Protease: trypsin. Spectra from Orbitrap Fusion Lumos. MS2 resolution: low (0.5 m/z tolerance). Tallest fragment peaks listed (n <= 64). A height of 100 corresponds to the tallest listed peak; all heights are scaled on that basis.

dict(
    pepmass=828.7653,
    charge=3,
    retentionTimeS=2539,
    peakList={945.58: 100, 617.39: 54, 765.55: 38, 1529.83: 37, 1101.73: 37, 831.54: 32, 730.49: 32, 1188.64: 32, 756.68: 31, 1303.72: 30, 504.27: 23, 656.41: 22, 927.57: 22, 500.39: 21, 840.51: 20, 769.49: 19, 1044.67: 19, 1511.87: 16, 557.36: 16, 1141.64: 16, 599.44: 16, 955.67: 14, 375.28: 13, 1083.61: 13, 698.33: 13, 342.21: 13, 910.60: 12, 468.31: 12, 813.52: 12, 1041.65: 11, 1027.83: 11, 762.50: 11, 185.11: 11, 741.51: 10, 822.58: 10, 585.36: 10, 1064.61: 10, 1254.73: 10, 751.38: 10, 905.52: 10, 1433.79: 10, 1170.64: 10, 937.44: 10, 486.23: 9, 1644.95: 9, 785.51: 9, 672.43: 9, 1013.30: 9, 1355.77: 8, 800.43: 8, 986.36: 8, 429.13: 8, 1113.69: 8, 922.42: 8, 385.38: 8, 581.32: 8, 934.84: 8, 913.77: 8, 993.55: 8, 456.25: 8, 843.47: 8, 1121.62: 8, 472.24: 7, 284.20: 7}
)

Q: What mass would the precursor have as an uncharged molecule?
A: First m/z − 1.00728, then × 3: 2483.274 Da.

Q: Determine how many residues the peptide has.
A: The peptide has 24 residues.

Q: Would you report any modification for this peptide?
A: No modification to report.

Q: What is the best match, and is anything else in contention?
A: ALVTDVGLADPEDSGVNTLLESLR, probability 99%

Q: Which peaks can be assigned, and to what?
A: 185.11 (b2); 284.20 (b3); 375.28 (y3); 385.38 (b4); 472.24 (a5); 486.23 (y4-H2O); 500.39 (b5); 504.27 (y4); 581.32 (b6-H2O); 599.44 (b6 or y5-H2O); 617.39 (y5); 656.41 (b7); 730.49 (y6); 741.51 (a8); 751.38 (b8-H2O); 756.68 (y14-H2O 2+); 765.55 (y14 2+); 769.49 (b8); 813.52 (y7-H2O); 831.54 (y7); 840.51 (b9); 927.57 (y8-H2O or a10); 945.58 (y8); 955.67 (b10); 1041.65 (y20-H2O 2+); 1044.67 (y9); 1083.61 (y10-H2O); 1101.73 (y10); 1141.64 (y22-H2O 2+); 1170.64 (y11-H2O); 1188.64 (y11); 1303.72 (y12); 1529.83 (y14); 1644.95 (y15)

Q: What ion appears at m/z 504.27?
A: It is y4 at m/z 504.27: the last 4 residues (ESLR), charge 1+.